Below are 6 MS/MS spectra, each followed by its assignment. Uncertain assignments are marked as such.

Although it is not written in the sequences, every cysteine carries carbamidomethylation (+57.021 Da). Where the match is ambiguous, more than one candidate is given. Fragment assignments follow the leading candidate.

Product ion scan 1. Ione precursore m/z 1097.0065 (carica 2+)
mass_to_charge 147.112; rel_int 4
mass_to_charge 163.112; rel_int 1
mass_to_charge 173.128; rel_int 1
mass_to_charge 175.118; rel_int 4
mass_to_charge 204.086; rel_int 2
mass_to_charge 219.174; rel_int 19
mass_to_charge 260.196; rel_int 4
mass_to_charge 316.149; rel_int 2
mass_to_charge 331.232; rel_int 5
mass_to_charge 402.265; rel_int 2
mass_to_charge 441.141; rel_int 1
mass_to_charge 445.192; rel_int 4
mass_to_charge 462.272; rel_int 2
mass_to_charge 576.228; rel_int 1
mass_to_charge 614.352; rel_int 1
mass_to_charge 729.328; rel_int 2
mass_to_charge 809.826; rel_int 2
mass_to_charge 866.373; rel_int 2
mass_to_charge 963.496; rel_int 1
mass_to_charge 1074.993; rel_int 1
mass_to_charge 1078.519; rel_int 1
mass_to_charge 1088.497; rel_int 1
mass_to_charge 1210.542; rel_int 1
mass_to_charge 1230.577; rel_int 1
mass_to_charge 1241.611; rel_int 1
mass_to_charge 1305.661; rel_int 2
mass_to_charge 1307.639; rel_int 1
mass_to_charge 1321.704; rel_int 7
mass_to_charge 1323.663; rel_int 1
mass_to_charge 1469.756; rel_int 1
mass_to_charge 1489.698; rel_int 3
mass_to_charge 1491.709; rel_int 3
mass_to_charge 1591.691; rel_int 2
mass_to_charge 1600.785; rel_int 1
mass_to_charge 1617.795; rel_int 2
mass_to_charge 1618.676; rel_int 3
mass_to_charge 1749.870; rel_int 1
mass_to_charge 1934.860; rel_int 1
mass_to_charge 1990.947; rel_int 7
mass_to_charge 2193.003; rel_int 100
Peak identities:
147.112 → y1
260.196 → y2
331.232 → y3
462.272 → y4
1489.698 → y12
1617.795 → y13
1990.947 → y16
316.149 → b3
445.192 → b4
576.228 → b5
1210.542 → b10
1618.676 → b13
1088.497 → p-NH3++
2193.003 → p
Sequence: SDLEMQYETLQEELMALK + a sodium ion in place of a proton (+21.982 Da) (site open)
Conf.: 90%
Other candidates: none close

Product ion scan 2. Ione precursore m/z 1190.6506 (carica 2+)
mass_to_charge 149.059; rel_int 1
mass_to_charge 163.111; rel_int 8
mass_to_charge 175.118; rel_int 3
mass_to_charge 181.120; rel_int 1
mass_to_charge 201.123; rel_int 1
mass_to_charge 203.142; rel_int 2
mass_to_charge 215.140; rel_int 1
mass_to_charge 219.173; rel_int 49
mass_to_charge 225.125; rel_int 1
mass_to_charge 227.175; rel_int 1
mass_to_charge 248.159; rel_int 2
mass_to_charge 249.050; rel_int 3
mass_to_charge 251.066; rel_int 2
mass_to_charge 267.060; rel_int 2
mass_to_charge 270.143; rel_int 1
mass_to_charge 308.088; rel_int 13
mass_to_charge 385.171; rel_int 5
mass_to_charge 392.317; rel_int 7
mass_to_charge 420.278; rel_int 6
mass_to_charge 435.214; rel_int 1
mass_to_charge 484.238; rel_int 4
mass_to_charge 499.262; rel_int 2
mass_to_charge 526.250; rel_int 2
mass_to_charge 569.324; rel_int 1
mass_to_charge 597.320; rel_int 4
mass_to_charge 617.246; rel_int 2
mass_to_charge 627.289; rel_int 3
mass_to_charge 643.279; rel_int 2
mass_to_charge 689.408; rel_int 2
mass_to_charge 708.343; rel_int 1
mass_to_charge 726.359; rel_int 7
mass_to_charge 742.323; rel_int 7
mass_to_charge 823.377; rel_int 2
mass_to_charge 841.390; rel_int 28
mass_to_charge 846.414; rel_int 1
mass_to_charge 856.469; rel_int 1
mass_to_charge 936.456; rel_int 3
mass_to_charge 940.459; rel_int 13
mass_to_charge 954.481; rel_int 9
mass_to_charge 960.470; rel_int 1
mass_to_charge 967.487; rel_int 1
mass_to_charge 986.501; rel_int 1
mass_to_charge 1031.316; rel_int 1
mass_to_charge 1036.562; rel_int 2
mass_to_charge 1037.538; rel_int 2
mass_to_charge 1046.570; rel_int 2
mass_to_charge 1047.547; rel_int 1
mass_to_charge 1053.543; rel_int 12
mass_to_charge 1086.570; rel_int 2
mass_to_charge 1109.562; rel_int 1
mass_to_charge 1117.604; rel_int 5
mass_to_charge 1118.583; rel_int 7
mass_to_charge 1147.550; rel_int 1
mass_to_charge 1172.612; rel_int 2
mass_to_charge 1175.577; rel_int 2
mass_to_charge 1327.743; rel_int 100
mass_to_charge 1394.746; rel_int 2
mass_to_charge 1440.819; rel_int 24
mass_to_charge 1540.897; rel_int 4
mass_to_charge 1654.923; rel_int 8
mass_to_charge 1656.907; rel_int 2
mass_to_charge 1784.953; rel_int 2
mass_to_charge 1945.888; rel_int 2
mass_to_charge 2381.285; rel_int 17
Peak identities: nothing assigned
Sequence: no reliable match

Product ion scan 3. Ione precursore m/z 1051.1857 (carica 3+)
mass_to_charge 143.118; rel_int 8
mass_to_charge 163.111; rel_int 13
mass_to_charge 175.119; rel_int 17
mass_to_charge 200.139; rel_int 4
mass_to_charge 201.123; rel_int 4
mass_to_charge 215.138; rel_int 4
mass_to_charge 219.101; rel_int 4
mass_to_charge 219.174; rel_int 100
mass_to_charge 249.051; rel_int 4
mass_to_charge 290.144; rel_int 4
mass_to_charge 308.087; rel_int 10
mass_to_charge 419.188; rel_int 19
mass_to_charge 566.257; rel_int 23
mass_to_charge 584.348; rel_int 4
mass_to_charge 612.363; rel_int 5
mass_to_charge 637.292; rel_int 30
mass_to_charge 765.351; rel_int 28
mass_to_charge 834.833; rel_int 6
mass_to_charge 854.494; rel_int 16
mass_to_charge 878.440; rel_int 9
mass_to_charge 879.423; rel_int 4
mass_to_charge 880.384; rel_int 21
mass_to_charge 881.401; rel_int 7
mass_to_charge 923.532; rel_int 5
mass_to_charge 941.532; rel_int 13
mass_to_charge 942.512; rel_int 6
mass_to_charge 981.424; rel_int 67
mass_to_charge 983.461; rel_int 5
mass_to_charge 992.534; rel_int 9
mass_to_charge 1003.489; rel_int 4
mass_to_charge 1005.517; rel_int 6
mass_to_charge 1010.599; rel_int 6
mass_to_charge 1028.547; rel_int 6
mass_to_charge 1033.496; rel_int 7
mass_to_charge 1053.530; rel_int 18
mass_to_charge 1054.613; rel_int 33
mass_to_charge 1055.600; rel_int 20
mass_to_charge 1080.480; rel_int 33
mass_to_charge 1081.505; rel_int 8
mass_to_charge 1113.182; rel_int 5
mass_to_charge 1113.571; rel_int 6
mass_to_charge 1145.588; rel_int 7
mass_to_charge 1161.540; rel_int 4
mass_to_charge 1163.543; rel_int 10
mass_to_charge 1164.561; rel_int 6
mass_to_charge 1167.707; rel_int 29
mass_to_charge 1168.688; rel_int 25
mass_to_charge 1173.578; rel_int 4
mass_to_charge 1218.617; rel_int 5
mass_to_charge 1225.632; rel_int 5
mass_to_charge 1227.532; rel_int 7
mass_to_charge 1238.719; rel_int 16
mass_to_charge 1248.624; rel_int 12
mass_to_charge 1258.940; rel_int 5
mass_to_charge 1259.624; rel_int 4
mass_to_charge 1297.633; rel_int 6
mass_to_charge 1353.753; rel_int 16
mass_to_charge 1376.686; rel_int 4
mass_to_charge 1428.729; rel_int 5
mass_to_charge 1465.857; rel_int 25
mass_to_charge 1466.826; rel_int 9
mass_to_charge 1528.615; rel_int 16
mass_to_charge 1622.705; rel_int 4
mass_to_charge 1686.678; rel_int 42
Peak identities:
175.119 → y1
290.144 → y2
419.188 → y3
566.257 → y4
637.292 → y5
765.351 → y6
880.384 → y7
981.424 → y8
1080.480 → y9
1227.532 → y10
1528.615 → y13
1686.678 → y15
612.363 → b5
854.494 → b7
941.532 → b8
1054.613 → b9
1167.707 → b10
584.348 → b10++
1238.719 → b11
1465.857 → b13
834.833 → y15-H2O++
923.532 → b8-H2O
201.123 → internal SL
Sequence: VK[Methyl]LQELESLIANLGTGDEM[Oxidation]VTDQAFEDR
Conf.: 65%
Other candidates: VKLQE[Methyl]LESLIANLGTGDEM[Oxidation]VTDQAFEDR - 20%
Same sequence; the site is what is uncertain.

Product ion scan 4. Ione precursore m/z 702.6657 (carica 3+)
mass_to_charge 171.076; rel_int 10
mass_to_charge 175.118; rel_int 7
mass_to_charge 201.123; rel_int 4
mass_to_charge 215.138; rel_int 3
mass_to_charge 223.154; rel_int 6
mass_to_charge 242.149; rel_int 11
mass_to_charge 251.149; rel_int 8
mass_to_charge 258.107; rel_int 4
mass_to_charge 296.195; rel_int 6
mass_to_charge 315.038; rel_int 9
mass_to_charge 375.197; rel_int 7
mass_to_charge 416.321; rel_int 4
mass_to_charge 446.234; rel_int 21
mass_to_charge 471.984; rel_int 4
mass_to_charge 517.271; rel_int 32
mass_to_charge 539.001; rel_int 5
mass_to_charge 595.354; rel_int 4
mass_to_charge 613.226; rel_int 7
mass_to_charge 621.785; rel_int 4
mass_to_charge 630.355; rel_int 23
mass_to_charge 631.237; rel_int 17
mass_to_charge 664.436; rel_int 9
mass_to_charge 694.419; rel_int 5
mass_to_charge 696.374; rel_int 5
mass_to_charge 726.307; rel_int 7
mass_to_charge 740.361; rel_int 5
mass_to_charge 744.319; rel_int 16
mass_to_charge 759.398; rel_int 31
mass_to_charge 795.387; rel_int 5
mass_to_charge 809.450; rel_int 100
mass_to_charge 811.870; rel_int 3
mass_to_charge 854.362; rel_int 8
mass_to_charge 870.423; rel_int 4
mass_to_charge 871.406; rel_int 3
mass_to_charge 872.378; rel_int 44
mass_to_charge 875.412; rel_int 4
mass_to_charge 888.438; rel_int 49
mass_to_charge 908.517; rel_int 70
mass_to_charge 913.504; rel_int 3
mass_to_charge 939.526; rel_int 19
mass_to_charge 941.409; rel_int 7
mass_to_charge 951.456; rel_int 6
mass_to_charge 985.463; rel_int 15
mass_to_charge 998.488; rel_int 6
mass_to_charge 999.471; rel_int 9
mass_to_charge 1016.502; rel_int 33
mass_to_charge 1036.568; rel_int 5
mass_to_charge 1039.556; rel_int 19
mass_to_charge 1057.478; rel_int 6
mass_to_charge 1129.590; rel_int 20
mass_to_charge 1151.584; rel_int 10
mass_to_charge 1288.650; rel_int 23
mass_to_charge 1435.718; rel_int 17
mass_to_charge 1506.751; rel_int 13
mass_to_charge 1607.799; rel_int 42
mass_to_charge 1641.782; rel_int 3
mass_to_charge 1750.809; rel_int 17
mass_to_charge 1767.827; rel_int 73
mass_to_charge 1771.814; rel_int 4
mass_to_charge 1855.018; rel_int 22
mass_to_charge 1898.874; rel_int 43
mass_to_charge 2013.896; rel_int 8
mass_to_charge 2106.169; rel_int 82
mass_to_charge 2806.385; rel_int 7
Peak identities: nothing assigned
Sequence: no confident match

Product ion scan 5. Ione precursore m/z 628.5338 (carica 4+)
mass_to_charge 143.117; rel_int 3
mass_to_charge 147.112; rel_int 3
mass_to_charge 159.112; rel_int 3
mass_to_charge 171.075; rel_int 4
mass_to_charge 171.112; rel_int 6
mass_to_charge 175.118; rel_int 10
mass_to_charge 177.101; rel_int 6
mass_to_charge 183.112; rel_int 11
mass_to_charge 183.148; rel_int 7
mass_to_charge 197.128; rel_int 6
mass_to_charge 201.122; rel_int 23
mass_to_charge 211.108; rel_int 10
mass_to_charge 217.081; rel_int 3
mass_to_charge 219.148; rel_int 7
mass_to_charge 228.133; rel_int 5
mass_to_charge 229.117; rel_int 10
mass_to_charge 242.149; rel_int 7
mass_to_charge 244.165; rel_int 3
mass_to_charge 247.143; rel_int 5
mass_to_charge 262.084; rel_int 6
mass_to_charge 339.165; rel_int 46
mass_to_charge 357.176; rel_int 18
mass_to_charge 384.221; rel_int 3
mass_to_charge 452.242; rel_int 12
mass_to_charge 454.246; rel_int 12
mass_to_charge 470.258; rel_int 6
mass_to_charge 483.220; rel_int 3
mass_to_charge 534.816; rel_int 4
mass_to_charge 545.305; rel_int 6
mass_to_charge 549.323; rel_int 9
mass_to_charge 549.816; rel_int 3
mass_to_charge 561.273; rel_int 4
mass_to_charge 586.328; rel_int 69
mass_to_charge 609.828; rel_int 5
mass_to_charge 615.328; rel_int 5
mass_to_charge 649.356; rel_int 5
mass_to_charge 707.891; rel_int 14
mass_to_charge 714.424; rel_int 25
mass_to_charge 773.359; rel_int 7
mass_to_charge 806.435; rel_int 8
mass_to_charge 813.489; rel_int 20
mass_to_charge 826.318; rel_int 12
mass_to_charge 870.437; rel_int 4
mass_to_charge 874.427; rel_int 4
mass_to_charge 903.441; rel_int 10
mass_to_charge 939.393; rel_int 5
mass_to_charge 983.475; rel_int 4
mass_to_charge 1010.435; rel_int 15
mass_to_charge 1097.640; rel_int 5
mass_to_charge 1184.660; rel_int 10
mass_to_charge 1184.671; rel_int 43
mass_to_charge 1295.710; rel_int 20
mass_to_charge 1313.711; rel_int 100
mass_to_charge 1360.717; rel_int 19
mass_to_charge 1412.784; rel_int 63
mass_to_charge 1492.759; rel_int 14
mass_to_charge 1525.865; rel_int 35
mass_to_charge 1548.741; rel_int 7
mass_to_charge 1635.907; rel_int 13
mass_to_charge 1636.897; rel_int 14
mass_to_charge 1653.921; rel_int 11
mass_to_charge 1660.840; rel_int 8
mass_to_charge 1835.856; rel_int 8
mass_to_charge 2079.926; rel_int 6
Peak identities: nothing assigned
Sequence: no confident match

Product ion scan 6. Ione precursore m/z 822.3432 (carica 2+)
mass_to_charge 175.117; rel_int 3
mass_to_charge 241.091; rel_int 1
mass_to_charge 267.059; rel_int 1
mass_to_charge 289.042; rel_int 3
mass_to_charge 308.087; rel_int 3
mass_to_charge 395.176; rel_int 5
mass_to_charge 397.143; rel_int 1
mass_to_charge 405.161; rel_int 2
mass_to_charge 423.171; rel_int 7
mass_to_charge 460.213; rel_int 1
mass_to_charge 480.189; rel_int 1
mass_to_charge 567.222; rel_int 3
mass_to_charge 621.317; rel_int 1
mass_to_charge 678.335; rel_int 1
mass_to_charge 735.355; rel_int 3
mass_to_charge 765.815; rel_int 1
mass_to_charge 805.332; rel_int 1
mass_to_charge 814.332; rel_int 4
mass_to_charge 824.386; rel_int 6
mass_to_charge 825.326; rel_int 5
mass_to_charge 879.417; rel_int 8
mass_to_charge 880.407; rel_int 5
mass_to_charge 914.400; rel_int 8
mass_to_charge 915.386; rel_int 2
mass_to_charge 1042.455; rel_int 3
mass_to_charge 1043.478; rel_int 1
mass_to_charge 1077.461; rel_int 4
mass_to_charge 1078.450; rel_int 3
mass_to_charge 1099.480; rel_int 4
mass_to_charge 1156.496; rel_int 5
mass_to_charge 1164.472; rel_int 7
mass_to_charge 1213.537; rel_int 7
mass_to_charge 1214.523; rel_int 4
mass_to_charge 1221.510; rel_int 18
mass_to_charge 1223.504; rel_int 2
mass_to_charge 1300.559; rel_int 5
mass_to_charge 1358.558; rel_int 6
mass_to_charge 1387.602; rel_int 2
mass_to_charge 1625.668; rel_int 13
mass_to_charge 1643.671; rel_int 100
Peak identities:
175.117 → y1
914.400 → y10
1077.461 → y11
1164.472 → y12
1221.510 → y13
1358.558 → y14
423.171 → b6
480.189 → b7
567.222 → b8
405.161 → b6-H2O
395.176 → a6
1643.671 → p
Sequence: GGGGGHGSYGSGSSSGGYR
Conf.: 90%
Other candidates: none close

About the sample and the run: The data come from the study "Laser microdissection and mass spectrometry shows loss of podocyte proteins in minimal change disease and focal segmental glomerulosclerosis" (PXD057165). Sample organism: Homo sapiens. The sample was digested using trypsin. The data come from Q Exactive.